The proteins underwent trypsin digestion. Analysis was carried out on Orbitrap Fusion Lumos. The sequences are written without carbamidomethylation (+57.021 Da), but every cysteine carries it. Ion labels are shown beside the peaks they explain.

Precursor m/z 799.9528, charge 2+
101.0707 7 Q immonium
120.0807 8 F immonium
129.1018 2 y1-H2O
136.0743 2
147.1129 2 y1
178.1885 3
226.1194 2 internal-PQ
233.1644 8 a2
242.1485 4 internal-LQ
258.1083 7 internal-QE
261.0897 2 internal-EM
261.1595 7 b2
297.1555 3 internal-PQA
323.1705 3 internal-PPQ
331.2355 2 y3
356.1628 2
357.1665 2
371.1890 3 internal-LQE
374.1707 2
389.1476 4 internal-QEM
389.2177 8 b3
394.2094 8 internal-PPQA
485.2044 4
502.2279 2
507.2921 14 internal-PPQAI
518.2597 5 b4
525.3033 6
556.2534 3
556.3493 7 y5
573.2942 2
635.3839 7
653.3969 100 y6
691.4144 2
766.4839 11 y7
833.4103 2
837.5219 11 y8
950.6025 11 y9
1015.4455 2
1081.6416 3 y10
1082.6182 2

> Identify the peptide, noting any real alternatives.
FLQEMIAIPPQAIK
Match probability: 99%
Not ruled out: none

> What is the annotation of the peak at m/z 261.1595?
The peak at m/z 261.1595 is b2: the first 2 residues (FL), charge 1+.

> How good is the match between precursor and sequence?
We calculate m/z 799.9524, so the error is +0.5 ppm.

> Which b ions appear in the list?
b2, b3 and b4.